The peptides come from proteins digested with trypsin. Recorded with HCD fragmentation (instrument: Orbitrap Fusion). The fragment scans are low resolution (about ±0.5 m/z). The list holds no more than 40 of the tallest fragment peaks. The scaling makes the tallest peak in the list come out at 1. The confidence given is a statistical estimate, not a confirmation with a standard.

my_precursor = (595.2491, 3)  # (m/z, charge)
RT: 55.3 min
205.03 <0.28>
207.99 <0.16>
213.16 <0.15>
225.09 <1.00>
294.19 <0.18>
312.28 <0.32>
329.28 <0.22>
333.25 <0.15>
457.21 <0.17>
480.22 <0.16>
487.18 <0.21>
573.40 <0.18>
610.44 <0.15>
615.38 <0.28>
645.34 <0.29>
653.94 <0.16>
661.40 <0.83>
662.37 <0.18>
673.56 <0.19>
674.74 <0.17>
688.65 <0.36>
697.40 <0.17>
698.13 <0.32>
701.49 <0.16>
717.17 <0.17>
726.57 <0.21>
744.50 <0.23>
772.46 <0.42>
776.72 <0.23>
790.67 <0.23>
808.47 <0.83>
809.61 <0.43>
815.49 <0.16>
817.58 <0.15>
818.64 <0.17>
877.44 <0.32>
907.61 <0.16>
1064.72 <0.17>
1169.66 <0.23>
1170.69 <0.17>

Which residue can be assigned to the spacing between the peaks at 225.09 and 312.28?
Delta = 87.19; match: serine (S) (residue mass 87.03).

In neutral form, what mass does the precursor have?
It is 1782.725 Da, since (m/z − 1.00728) × 3 gives that value.

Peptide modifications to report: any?
No, none to report.

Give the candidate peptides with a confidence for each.
SHSYGEFVFDHSWAD (confident, 99%)

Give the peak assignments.
m/z 225.09: b2+
m/z 808.47: b7+
m/z 661.40: b6+
m/z 809.61: b7+ isotope
m/z 688.65: b12-H2O++
m/z 312.28: b3+
m/z 877.44: y7+
m/z 615.38: y5+
m/z 1169.66: b10+
m/z 790.67: b13++
m/z 662.37: b6+ isotope
m/z 294.19: b3-H2O+
m/z 457.21: b4-H2O+
m/z 697.40: b12++
m/z 1170.69: b10+ isotope
m/z 653.94: b11++
m/z 907.61: b8+